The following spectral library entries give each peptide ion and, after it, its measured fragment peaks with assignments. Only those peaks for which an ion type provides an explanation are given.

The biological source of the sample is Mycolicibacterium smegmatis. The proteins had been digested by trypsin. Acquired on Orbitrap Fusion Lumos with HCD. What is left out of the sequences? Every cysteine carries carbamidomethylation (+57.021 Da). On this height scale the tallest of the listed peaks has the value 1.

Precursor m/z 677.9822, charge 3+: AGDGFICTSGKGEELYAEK
- [244.092 0.20] "b3"
- [301.114 0.14] "b4"
- [320.123 0.14] "internal DGF"
- [347.191 0.13] "y3"
- [420.186 0.20] "a5"
- [448.181 0.15] "b5"
- [510.252 0.10] "y4"
- [605.800 0.15] "y11^2"
- [656.323 0.24] "y12^2"
- [671.981 0.09] "p-H2O^3"
- [736.337 0.95] "y13^2"
- [792.880 1.00] "y14^2"
- [894.924 0.65] "y16^2"
- [938.442 0.31] "y8"
- [952.440 0.28] "y17^2"
- [952.939 0.46] "y17^2+i"
- [980.948 0.40] "y18^2"
- [1123.557 0.10] "y10"
- [1210.583 0.12] "y11"
P(correct): 0.99

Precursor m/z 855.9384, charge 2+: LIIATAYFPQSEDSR
- [185.127 0.06] "internal IA"
- [199.180 0.36] "a2"
- [226.118 0.06] "internal PQ"
- [227.174 0.47] "b2"
- [262.150 0.25] "y2"
- [268.165 0.12] "internal IAT-H2O"
- [286.175 0.09] "internal IAT"
- [298.211 0.11] "internal IIA"
- [340.259 0.15] "b3"
- [357.212 0.04] "internal IATA"
- [383.301 0.04] "a4"
- [399.259 0.10] "internal IIAT"
- [411.295 0.08] "b4"
- [494.332 0.08] "b5-H2O"
- [512.342 0.03] "b5"
- [565.367 0.09] "b6-H2O"
- [583.379 0.05] "b6"
- [593.251 0.06] "y5"
- [721.310 0.04] "y6"
- [801.337 0.05] "y7-NH3"
- [818.361 1.00] "y7"
- [965.428 0.55] "y8"
- [1128.492 0.57] "y9"
- [1199.527 0.24] "y10"
- [1300.576 0.25] "y11"
- [1371.609 0.16] "y12"
- [1484.693 0.06] "y13"
P(correct): 0.99

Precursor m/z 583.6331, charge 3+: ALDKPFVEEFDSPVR
- [157.133 0.55] "a2"
- [371.237 0.27] "y3"
- [458.270 1.00] "y4"
- [573.296 0.65] "y5"
- [672.369 0.30] "b6"
- [720.364 0.71] "y6"
- [771.435 0.23] "b7"
- [849.409 0.26] "y7"
- [900.476 0.27] "b8"
- [960.440 0.19] "y8-H2O"
- [978.456 0.27] "y8"
- [1029.519 0.29] "b9"
P(correct): 0.99